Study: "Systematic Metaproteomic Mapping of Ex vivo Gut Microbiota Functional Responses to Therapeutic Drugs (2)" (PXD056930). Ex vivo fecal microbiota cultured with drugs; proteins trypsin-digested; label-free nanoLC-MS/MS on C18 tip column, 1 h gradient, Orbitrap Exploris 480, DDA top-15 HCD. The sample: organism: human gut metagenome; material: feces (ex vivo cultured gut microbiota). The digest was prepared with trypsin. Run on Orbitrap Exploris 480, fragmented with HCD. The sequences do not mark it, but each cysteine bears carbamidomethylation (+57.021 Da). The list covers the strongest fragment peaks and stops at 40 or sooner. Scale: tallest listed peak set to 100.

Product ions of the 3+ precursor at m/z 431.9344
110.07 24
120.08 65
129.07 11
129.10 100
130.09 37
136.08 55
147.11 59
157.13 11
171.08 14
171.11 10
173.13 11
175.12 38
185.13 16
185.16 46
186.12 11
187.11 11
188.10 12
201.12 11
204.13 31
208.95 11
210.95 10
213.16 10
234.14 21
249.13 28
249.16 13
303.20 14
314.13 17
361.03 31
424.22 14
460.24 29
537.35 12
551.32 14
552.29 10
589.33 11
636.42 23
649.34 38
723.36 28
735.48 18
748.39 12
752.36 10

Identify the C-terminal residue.
K = lysine.

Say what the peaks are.
129.10 = y(1)-H2O; 130.09 = y(1)-NH3; 147.11 = y(1); 185.16 = a(2); 213.16 = b(2); 234.14 = y(2); 314.13 = internal PES; 460.24 = y(4); 537.35 = b(5); 636.42 = b(6); 735.48 = b(7)

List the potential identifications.
1) VLRPAVVVPESK - 0.99

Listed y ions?
y1, y2 and y4.

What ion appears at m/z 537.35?
Peak m/z 537.35 -> b(5): the first 5 residues (VLRPA), charge 1+.

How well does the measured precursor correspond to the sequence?
The calculated m/z equals 431.9345; accordingly, the error equals -0.2 ppm.

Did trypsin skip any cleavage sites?
It has none.